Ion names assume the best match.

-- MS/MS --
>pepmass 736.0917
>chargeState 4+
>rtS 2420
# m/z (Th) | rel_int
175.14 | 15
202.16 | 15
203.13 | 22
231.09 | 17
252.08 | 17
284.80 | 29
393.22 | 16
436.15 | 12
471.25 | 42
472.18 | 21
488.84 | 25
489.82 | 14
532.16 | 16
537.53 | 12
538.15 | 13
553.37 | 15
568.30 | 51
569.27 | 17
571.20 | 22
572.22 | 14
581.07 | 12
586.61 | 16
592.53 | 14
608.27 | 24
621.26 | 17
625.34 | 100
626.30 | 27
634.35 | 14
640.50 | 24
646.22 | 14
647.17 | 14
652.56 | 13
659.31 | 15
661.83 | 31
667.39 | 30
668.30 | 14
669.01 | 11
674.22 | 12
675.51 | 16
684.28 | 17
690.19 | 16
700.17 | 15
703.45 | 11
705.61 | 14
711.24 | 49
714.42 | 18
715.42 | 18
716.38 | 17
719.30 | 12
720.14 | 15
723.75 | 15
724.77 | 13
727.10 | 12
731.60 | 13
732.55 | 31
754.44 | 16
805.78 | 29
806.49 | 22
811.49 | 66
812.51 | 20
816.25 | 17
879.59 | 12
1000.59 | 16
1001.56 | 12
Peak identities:
175.14,y1
471.25,y4
568.30,y5
284.80,y5++
625.34,y6
754.44,y7
811.49,y8
231.09,b2
553.37,b9++
675.51,b11++
732.55,b13++
879.59,b15++
1000.59,b17++
711.24,b18+++
608.27,y6-NH3
203.13,a2
569.27,y5 M+1
626.30,y6 M+1
812.51,y8 M+1
Leading candidate: TEEGKIYQRPFGGM[+15.9949]M[+15.9949]QNMGEGPPAQR 75%; or TEEGKIYQRPFGGMM[+15.9949]QNM[+15.9949]GEGPPAQR 15%; or TEEGKIYQRPFGGM[+15.9949]MQNM[+15.9949]GEGPPAQR 10%

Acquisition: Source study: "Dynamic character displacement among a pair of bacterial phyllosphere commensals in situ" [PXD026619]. The study's record names Rhizobium sp. Leaf68 and Sphingomonas sp. Leaf257. The protease used was trypsin. Tandem mass spectra were obtained on Orbitrap Fusion by means of HCD fragmentation. Low-resolution MS/MS; allow 0.5 m/z on fragment masses.